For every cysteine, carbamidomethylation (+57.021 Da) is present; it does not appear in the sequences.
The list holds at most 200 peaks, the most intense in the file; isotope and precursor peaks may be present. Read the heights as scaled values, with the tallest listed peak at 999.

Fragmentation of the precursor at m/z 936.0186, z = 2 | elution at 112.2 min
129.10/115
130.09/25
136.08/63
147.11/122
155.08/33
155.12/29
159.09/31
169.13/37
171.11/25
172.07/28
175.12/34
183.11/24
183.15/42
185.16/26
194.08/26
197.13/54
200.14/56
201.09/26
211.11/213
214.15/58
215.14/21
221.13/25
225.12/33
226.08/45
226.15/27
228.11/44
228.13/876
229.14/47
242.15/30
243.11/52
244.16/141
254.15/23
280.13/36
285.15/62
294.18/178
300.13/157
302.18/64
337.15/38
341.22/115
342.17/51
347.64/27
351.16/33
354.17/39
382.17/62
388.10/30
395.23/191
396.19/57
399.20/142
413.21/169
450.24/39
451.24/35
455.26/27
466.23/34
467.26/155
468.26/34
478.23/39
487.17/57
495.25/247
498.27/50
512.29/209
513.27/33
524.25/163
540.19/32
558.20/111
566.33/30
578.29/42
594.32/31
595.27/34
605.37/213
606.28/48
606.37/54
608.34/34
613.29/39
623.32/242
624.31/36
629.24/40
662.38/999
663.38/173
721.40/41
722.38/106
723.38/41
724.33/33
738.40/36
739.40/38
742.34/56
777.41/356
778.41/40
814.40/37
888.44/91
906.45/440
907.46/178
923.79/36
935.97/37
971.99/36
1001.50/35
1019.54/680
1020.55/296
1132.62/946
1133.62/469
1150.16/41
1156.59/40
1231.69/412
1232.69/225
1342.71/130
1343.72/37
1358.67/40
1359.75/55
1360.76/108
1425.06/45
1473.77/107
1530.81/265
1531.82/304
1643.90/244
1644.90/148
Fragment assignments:
147.11,y1
294.18,y2
395.23,y3
605.37,y5
662.38,y6
777.41,y7
906.45,y8
1019.54,y9
1132.62,y10
1231.69,y11
1359.75,y12
1530.81,y14
1643.90,y15
228.13,b2
341.22,b3
512.29,b5
739.40,b7
129.10,y1-H2O
130.09,y1-NH3
888.44,y8-H2O
1342.71,y12-NH3
211.11,b2-NH3
495.25,b5-NH3
623.32,b6-NH3
721.40,b7-H2O
722.38,b7-NH3
200.14,a2
155.08,internal GP
171.11,internal IG
172.07,internal GN
197.13,internal LT-H2O
214.15,internal QI-CO
215.14,internal LT
242.15,internal QI
243.11,internal NQ
285.15,internal IGN
300.13,internal GNQ
342.17,internal NQV
399.20,internal GNQV
413.21,internal QIGN
455.26,internal NQVI
229.14,b2 iso1
606.37,y5 iso1
663.38,y6 iso1
723.38,b7-NH3 iso1
778.41,y7 iso1
907.46,y8 iso1
1020.55,y9 iso1
1133.62,y10 iso1
1232.69,y11 iso1
1343.72,y12-NH3 iso1
1531.82,y14 iso1
1644.90,y15 iso1
Possible identities:
1. VQIGNQVIIEDGPLTFK (confidence 99%)
PTMs: none; Theoretical neutral mass: 1870.0200 Da; Precursor error: +1.4 ppm; Matched intensity: 79%; Measured neutral mass: 1870.023 Da

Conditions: Organism of origin: Mytilus edulis. Sample details: material: digestive gland mitochondria; extract: phosphoprotein enrichment; treatment: normoxic control. Protease: trypsin. Mass spectrometer: Q Exactive.